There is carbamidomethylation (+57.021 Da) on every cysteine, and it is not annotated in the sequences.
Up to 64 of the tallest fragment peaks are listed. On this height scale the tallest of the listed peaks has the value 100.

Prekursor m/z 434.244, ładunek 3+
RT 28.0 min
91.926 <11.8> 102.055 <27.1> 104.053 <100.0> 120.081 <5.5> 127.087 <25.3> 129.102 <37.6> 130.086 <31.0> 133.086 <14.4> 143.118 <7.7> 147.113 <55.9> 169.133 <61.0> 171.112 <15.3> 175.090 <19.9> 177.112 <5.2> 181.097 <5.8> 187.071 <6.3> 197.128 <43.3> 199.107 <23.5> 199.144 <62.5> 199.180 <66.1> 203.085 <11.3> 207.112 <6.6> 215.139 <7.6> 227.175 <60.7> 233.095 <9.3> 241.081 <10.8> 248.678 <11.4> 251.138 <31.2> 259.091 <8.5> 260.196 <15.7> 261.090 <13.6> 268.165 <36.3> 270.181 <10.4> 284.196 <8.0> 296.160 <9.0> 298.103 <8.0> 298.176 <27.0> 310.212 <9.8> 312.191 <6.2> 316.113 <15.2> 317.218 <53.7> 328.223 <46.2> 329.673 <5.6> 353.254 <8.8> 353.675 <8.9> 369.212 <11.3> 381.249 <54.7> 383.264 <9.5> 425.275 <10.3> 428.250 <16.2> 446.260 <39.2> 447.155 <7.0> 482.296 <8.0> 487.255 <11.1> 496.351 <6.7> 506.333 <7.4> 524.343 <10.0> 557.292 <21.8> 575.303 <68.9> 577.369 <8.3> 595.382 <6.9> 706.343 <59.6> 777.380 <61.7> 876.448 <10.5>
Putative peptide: LITPVAMEEGLK
Reliability: 0.99
Modifications: none
Formula: C58H101N13O18S
Calculated monoisotopic mass: 1299.7108 Da
Share of listed intensity explained: 81%
Stretches of unproven order: none
Interpreted peaks:
91.926 <11.8> [?] 102.055 <27.1> [immonium E] 104.053 <100.0> [immonium M] 120.081 <5.5> [?] 127.087 <25.3> [?] 129.102 <37.6> [y_1-H2O] 130.086 <31.0> [y_1-NH3] 133.086 <14.4> [?] 143.118 <7.7> [internal VA-CO] 147.113 <55.9> [y_1] 169.133 <61.0> [internal PV-CO] 171.112 <15.3> [internal VA] 175.090 <19.9> [internal AM-CO] 177.112 <5.2> [?] 181.097 <5.8> [internal TP-H2O] 187.071 <6.3> [internal EG] 197.128 <43.3> [internal PV] 199.107 <23.5> [internal TP] 199.144 <62.5> [?] 199.180 <66.1> [a_2] 203.085 <11.3> [internal AM] 207.112 <6.6> [?] 215.139 <7.6> [internal IT] 227.175 <60.7> [b_2] 233.095 <9.3> [internal ME-CO] 241.081 <10.8> [internal EE-H2O] 248.678 <11.4> [?] 251.138 <31.2> [?] 259.091 <8.5> [internal EE] 260.196 <15.7> [y_2] 261.090 <13.6> [internal ME] 268.165 <36.3> [internal PVA] 270.181 <10.4> [?] 284.196 <8.0> [?] 296.160 <9.0> [?] 298.103 <8.0> [internal EEG-H2O] 298.176 <27.0> [internal TPV] 310.212 <9.8> [b_3-H2O] 312.191 <6.2> [internal ITP] 316.113 <15.2> [internal EEG] 317.218 <53.7> [y_3] 328.223 <46.2> [b_3] 329.673 <5.6> [?] 353.254 <8.8> [?] 353.675 <8.9> [y_6²⁺] 369.212 <11.3> [internal TPVA] 381.249 <54.7> [?] 383.264 <9.5> [?] 425.275 <10.3> [b_4] 428.250 <16.2> [y_4-H2O] 446.260 <39.2> [y_4] 447.155 <7.0> [internal MEEG] 482.296 <8.0> [?] 487.255 <11.1> [y_9²⁺] 496.351 <6.7> [a_5] 506.333 <7.4> [b_5-H2O] 524.343 <10.0> [b_5] 557.292 <21.8> [y_5-H2O] 575.303 <68.9> [y_5] 577.369 <8.3> [b_6-H2O] 595.382 <6.9> [b_6] 706.343 <59.6> [y_6] 777.380 <61.7> [y_7] 876.448 <10.5> [y_8]

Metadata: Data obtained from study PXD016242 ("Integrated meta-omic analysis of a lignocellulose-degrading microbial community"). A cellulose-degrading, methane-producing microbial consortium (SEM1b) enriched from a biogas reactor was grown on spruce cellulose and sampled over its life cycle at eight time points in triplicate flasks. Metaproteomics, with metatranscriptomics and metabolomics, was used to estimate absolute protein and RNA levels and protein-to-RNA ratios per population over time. Sample conditions: organism: SEM1b microbial consortium (Ruminiclostridium thermocellum, Coprothermobacter proteolyticus, Methanothermobacter thermautotrophicus and others); material: cells from culture; medium: spruce cellulose medium; time: 13 h. Cleavage enzyme: trypsin. These are HCD spectra acquired on Q Exactive.